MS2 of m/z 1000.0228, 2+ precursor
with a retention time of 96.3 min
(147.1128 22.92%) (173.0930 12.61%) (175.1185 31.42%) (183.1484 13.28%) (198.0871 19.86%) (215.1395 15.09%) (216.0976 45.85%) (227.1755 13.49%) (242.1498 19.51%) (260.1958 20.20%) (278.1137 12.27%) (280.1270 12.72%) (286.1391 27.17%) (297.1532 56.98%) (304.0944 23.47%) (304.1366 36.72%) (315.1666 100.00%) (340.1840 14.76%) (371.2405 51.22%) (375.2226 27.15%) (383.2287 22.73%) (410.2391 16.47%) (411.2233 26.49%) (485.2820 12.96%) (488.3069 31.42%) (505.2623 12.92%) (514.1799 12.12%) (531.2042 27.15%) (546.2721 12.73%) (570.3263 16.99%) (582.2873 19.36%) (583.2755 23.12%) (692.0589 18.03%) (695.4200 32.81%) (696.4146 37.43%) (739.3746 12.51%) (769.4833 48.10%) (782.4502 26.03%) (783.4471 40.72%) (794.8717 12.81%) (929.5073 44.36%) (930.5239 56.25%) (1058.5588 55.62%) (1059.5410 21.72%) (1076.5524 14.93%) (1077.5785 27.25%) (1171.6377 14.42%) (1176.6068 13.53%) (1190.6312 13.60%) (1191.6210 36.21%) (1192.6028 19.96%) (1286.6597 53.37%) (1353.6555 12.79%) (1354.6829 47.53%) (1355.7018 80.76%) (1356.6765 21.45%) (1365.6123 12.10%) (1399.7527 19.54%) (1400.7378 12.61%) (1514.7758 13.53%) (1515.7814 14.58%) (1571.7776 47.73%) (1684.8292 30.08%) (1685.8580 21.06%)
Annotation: 147.1128 -> y1; 260.1958 -> y2; 375.2226 -> y3; 488.3069 -> y4; 769.4833 -> y7; 929.5073 -> y8; 1058.5588 -> y9; 1171.6377 -> y10; 1286.6597 -> y11; 1399.7527 -> y12; 1514.7758 -> y13; 1571.7776 -> y14; 216.0976 -> b2; 315.1666 -> b3; 198.0871 -> b2-H2O; 297.1532 -> b3-H2O; 410.2391 -> b4-H2O; 411.2233 -> b4-NH3; 582.2873 -> b6-H2O; 583.2755 -> b6-NH3; 227.1755 -> internal LL; 286.1391 -> internal IGD; 1515.7814 -> y13 iso1
Match: QSVIGDIDIEC(+57.02)PALLDLK (confidence 0.99)
Mods: carbamidomethylation on C11; Chemical formula: C87H147N21O30S; Mass error: -1.6 ppm; Intensity explained: 44%; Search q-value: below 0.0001; Source protein: Acyl-CoA-binding domain-containing protein 7 (ACBD7, Q3SZF0); Position in protein: 35-52; Taxon: Bos taurus; Neutral mass: 1998.031 Da; Order not fixed by the main ion series: Q1-S2, P12-L14
Looks chimeric with: ATENDIYNFFSPLNPVR, 2+, precursor 998.99. Ions: 173.0930 -> b2; 175.1185 -> y1; 371.2405 -> y3; 485.2820 -> y4; 531.2042 -> b5; 695.4200 -> y6; 782.4502 -> y7; 1190.6312 -> y10

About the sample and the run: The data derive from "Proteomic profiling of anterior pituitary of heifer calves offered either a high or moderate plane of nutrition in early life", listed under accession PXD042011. The specimen is from Bos taurus. Frozen pituitary tissue was bead-homogenised and the protein extracted, then digested with the PreOmics iST kit. Label-free LC-MS/MS used an M-Class UPLC coupled to a Q Exactive HF-X in random order. Proteins were quantified with MaxQuant. The sample: material: anterior pituitary; treatment: high plane of nutrition; time: 21 weeks of age. Proteins were subjected to digestion with trypsin. Dissociation method: HCD.